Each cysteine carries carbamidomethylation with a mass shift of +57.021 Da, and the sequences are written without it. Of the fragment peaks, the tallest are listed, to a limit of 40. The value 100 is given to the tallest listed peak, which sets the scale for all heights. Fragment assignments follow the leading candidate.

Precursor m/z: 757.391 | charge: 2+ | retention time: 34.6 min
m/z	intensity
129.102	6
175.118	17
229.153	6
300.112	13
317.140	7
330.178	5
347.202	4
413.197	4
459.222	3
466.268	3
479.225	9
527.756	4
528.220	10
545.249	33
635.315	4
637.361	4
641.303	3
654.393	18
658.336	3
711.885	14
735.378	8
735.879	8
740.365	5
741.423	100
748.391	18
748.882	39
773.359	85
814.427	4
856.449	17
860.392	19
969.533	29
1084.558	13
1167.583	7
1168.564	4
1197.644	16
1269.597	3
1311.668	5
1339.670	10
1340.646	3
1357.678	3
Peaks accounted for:
| m/z | ion |
|---|---|
| 175.118 | y1 +R |
| 347.202 | y3 +TA |
| 654.393 | y6 +PPI |
| 741.423 | y7 +S |
| 856.449 | y8 +D |
| 969.533 | y9 +I |
| 1084.558 | y10 +D |
| 1197.644 | y11 +L |
| 317.140 | b2 +CR |
| 545.249 | b4 +LD |
| 658.336 | b5 +I |
| 773.359 | b6 +D |
| 860.392 | b7 +S |
| 479.225 | b8++ +P |
| 527.756 | b9++ +P |
| 1167.583 | b10 +I |
| 1339.670 | b12 +TA |
| 330.178 | y3-NH3 |
| 637.361 | y6-NH3 |
| 300.112 | b2-NH3 |
| 413.197 | b3-NH3 |
| 528.220 | b4-NH3 |
| 641.303 | b5-NH3 |
| 1311.668 | a12 |
| 748.391 | prec-H2O++ |
| 748.882 | prec-NH3++ |
Candidates: {"CRLDIDSPPITAR": "99%"}
Backbone bonds with an ion: 10 of 12
Organism: Homo sapiens
Precursor neutral mass: 1512.767 Da

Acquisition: The sample was taken from Homo sapiens. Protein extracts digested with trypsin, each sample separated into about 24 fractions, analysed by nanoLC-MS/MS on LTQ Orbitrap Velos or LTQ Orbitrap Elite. Fragmentation was carried out by HCD.